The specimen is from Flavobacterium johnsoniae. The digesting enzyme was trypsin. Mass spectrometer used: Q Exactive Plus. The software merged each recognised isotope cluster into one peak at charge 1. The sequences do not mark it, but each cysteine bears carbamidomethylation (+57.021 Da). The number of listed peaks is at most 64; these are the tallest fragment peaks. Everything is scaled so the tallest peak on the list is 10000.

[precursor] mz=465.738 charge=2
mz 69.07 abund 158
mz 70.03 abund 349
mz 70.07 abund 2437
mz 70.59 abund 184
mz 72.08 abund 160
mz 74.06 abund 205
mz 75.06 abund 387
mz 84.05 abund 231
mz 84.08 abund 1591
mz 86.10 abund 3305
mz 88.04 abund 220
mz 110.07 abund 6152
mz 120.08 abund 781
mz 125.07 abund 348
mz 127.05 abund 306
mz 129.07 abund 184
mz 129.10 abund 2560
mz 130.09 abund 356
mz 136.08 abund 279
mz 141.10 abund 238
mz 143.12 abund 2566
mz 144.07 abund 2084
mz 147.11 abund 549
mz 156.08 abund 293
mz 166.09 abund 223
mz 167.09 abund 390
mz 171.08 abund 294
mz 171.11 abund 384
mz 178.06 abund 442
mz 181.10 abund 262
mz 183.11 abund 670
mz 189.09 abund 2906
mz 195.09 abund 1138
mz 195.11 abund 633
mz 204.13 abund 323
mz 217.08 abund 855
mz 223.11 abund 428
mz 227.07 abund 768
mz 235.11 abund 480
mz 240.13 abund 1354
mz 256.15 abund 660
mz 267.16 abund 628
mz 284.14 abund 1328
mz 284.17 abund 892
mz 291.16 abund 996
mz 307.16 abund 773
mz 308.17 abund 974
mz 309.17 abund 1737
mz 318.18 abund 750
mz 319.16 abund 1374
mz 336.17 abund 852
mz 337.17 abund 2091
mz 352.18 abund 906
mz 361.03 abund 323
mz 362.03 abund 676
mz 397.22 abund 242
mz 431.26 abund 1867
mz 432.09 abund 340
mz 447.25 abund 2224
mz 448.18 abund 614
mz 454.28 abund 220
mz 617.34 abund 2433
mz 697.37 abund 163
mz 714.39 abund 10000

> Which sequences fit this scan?
DTPWLNGK
Estimated probability: 0.99
Alternative assignments: none

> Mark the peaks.
714.39: y6, 86.10: imm L/I, 189.09: a2, 129.10: y1-18, 70.07: imm P, 617.34: y5, 431.26: y4, 309.17: y5^2, 84.08: imm K-17, 217.08: b2, 318.18: y3, 147.11: y1, 130.09: y1-17, 204.13: y2, 397.22: int PWL, 88.04: a1, 74.06: imm T, 697.37: y6-17